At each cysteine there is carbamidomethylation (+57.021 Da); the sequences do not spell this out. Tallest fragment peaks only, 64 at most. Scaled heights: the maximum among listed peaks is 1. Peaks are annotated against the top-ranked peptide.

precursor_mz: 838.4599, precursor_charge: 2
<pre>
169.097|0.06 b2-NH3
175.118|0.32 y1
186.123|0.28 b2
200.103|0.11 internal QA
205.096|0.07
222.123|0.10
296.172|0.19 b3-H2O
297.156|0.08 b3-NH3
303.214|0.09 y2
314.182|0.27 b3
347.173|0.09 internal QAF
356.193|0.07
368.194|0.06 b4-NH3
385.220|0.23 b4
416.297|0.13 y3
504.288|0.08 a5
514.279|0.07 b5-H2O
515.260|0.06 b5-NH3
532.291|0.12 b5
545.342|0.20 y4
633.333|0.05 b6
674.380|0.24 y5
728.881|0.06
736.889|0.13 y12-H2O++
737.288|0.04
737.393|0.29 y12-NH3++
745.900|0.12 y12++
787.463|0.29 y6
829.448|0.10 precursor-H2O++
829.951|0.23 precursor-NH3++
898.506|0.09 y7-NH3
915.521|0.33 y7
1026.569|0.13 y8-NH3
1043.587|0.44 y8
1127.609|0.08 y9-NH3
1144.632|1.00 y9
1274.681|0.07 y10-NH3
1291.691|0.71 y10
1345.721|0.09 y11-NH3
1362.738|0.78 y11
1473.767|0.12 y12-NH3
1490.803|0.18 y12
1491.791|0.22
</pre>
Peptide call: GKQAFTQQIEELKR (high, 99%)
Modifications: none | Molecular formula: C73H122N22O23 | Matched intensity: 93% | Backbone bonds with an ion: 12 of 13

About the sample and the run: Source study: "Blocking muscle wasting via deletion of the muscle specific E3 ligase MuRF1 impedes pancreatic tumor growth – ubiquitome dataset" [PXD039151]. The sample comes from Mus musculus. The sample: material: tibialis anterior muscle (pooled); extract: diGly (K-ε-GG) ubiquitin remnant peptide enrichment. Enzyme used for proteolysis: trypsin. Mass spectrometer Orbitrap Fusion Lumos, fragmentation HCD.